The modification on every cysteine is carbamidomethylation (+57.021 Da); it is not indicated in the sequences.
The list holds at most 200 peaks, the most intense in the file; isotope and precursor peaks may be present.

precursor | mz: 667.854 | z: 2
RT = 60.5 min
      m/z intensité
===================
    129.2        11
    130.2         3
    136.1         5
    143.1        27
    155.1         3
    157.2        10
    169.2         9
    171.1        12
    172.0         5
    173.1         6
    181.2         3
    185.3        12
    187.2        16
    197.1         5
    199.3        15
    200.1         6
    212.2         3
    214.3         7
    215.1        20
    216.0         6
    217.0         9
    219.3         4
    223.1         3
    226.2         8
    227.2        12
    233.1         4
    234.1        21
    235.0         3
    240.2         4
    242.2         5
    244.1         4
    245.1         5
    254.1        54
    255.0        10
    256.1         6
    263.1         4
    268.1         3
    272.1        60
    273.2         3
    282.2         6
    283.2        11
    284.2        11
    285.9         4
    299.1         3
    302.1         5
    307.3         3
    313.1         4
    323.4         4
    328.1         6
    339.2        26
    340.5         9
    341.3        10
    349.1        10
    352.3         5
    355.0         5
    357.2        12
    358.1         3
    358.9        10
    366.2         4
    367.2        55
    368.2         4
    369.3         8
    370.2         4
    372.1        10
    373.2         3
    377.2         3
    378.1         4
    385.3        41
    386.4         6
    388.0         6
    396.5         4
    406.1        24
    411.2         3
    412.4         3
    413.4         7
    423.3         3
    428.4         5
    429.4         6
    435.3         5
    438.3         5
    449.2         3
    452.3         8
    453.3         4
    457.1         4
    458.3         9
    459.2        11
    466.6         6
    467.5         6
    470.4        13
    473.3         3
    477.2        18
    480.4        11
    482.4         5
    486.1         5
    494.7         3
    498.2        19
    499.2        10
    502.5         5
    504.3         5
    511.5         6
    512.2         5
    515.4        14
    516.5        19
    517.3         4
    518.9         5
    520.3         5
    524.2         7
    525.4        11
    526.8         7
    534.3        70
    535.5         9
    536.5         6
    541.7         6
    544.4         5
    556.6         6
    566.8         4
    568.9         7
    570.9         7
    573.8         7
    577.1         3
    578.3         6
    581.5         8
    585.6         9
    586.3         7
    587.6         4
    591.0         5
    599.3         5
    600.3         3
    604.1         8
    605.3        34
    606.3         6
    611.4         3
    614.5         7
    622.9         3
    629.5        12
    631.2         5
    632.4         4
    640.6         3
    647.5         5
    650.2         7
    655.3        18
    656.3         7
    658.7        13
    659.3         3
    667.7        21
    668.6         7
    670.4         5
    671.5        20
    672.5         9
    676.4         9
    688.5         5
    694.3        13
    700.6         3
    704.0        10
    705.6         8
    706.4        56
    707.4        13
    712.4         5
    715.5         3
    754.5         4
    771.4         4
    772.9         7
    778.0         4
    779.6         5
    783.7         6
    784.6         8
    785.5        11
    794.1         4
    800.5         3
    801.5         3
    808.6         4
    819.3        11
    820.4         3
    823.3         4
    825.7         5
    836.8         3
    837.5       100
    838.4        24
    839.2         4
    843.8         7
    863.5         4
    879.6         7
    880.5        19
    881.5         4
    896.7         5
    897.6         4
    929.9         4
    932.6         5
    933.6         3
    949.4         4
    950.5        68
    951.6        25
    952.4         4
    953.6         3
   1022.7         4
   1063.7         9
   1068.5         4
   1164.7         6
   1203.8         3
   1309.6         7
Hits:
* GLTLIMTAGAGDSK: firm, 99%
Modified residues: none
Calculated monoisotopic mass: 1333.6912 Da
Matched intensity: 44%
Bond coverage: 11 of 13
Precursor neutral mass: 1333.693 Da
Explained peaks: 234.1 y2, 349.1 y3, 406.1 y4, 477.2 y5, 534.3 y6, 605.3 y7, 706.4 y8, 837.5 y9, 950.5 y10, 1063.7 y11, 171.1 b2, 272.1 b3, 385.3 b4, 498.2 b5, 629.5 b6, 129.2 y1-18, 459.2 y5-18, 819.3 y9-18, 254.1 b3-18, 367.2 b4-18, 480.4 b5-18, 611.4 b6-18, 712.4 b7-18, 143.1 a2, 244.1 a3, 357.2 a4, 470.4 a5, 368.2 b4-18 M+1, 386.4 b4 M+1, 606.3 y7 M+1, 707.4 y8 M+1, 838.4 y9 M+1, 951.6 y10 M+1

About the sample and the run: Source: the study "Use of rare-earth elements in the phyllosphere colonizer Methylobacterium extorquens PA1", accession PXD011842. Sample origin: Methylorubrum extorquens PA1. Recorded for this sample: strain: PA1; material: bacterial cells. The digesting enzyme was trypsin. The mass spectrometer used was Orbitrap Fusion, with HCD as the fragmentation method. Fragments were measured at unit resolution, so match them within 0.5 m/z.